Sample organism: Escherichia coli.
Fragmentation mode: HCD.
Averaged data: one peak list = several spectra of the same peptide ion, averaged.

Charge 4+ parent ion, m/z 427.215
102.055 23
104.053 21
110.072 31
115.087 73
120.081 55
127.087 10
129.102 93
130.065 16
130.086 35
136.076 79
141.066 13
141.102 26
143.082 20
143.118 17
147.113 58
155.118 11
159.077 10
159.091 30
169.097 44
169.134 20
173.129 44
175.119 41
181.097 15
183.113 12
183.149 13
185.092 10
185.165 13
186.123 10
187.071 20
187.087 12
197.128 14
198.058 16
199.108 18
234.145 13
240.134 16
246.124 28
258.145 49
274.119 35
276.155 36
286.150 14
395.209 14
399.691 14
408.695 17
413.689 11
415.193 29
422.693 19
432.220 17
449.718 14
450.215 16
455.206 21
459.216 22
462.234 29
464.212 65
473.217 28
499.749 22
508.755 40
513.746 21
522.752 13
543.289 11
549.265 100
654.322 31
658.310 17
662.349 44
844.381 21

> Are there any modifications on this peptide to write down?
Nope.

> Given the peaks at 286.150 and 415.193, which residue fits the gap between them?
Difference 129.043, in line with glutamate (E) (residue mass 129.043).

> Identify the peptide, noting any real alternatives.
REEKDGETVISWEK
Probability correct: 99%

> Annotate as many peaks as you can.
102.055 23 immonium E
104.053 21 unassigned
110.072 31 unassigned
115.087 73 unassigned
120.081 55 unassigned
127.087 10 unassigned
129.102 93 y1-H2O
130.065 16 unassigned
130.086 35 y1-NH3
136.076 79 unassigned
141.066 13 unassigned
141.102 26 unassigned
143.082 20 unassigned
143.118 17 unassigned
147.113 58 y1
155.118 11 unassigned
159.077 10 unassigned
159.091 30 immonium W
169.097 44 unassigned
169.134 20 unassigned
173.129 44 unassigned
175.119 41 unassigned
181.097 15 unassigned
183.113 12 unassigned
183.149 13 unassigned
185.092 10 unassigned
185.165 13 unassigned
186.123 10 unassigned
187.071 20 unassigned
187.087 12 unassigned
197.128 14 unassigned
198.058 16 unassigned
199.108 18 unassigned
234.145 13 unassigned
240.134 16 unassigned
246.124 28 unassigned
258.145 49 y2-H2O
274.119 35 unassigned
276.155 36 y2
286.150 14 b2
395.209 14 unassigned
399.691 14 unassigned
408.695 17 unassigned
413.689 11 b7-H2O^2
415.193 29 b3
422.693 19 b7^2
432.220 17 unassigned
449.718 14 unassigned
450.215 16 unassigned
455.206 21 unassigned
459.216 22 unassigned
462.234 29 y3
464.212 65 b8-H2O^2
473.217 28 b8^2
499.749 22 unassigned
508.755 40 unassigned
513.746 21 b9-H2O^2
522.752 13 b9^2
543.289 11 b4
549.265 100 y4
654.322 31 unassigned
658.310 17 b5
662.349 44 y5
844.381 21 b7

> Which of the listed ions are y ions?
y1, y2, y3, y4 and y5.

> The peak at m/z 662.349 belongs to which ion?
The identity of the m/z 662.349 peak is y5: the last 5 residues (ISWEK), charge 1+.